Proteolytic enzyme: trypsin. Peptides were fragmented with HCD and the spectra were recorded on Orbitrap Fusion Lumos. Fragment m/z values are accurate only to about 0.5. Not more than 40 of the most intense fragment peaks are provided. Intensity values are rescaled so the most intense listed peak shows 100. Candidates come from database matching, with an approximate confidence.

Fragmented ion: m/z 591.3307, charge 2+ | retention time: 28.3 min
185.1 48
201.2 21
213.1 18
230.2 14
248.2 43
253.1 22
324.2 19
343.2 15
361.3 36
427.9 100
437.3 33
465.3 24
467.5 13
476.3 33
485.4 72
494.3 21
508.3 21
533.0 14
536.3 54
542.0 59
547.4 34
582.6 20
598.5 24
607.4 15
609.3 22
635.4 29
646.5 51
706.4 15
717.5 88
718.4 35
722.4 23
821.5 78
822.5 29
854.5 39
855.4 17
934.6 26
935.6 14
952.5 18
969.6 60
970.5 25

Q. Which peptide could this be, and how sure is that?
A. VLDHAVADLTK, probability 0.99

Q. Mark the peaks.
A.
* 185.1 = a2
* 213.1 = b2
* 230.2 = y2-18
* 248.2 = y2
* 343.2 = y3-18
* 361.3 = y3
* 427.9 = y8(2+)
* 437.3 = a4
* 465.3 = b4
* 476.3 = y4
* 485.4 = y9(2+)
* 533.0 = y10-18(2+)
* 536.3 = b5
* 542.0 = y10(2+)
* 547.4 = y5
* 582.6 = p-18(2+)
* 607.4 = a6
* 635.4 = b6
* 646.5 = y6
* 706.4 = b7
* 717.5 = y7
* 718.4 = y7 13C
* 821.5 = b8
* 822.5 = b8 13C
* 854.5 = y8
* 855.4 = y8 13C
* 934.6 = b9
* 935.6 = b9 13C
* 952.5 = y9-17
* 969.6 = y9
* 970.5 = y9 13C

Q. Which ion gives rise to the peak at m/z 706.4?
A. m/z 706.4 is labelled b7, which refers to the first 7 residues (VLDHAVA), charge 1+.

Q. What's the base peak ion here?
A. The peak at m/z 427.9 comes from y8(2+), that is, the last 8 residues (HAVADLTK), charge 2+.

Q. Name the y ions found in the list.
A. y2, y3, y4, y5, y6, y7, y8, y9 and y10.